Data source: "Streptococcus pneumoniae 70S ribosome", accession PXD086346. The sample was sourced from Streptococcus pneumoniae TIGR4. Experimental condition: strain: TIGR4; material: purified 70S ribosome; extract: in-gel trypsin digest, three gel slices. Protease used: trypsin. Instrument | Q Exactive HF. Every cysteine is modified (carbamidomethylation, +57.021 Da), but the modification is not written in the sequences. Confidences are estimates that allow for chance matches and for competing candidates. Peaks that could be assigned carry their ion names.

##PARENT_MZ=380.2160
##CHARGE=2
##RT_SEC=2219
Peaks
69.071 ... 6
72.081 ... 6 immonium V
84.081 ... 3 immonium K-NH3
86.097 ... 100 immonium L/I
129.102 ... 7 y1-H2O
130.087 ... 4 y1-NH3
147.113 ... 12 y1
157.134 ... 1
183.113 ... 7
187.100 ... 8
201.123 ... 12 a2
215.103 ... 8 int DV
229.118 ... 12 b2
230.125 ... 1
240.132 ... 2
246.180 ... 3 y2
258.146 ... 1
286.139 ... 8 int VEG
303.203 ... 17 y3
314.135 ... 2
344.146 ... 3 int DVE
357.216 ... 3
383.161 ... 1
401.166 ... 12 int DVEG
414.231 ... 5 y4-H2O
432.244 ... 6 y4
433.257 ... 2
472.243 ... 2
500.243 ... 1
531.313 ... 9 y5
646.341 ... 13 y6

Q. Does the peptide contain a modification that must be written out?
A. No modifications to list.

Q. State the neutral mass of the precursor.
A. That works out to 758.417 Da: (m/z − 1.00728) × 2.

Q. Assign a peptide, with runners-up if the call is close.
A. IDVEGVK, 0.99